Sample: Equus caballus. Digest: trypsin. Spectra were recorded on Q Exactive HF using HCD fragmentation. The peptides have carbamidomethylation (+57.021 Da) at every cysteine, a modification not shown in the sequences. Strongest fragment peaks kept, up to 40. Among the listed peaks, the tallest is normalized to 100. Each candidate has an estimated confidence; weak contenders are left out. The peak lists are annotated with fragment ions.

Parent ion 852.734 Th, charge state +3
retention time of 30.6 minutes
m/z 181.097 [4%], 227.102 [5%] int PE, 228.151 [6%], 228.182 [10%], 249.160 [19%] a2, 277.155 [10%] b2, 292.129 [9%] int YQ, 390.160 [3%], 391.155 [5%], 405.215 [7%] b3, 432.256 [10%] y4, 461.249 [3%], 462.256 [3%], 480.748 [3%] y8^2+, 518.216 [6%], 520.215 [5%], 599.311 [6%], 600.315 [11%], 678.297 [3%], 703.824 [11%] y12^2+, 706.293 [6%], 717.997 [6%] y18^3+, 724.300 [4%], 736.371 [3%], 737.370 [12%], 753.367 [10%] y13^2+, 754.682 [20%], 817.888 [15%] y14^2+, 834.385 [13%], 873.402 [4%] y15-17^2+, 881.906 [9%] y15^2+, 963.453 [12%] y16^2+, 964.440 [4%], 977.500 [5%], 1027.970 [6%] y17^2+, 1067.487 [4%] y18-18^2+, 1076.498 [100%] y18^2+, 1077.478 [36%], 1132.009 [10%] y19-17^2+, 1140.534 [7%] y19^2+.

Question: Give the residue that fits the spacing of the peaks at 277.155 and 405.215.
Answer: The residue mass of glutamine (Q) is 128.059, which matches the gap of 128.060.

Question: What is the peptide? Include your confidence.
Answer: LYQPEYQEVSTEEQREDISGR
Match probability: 99%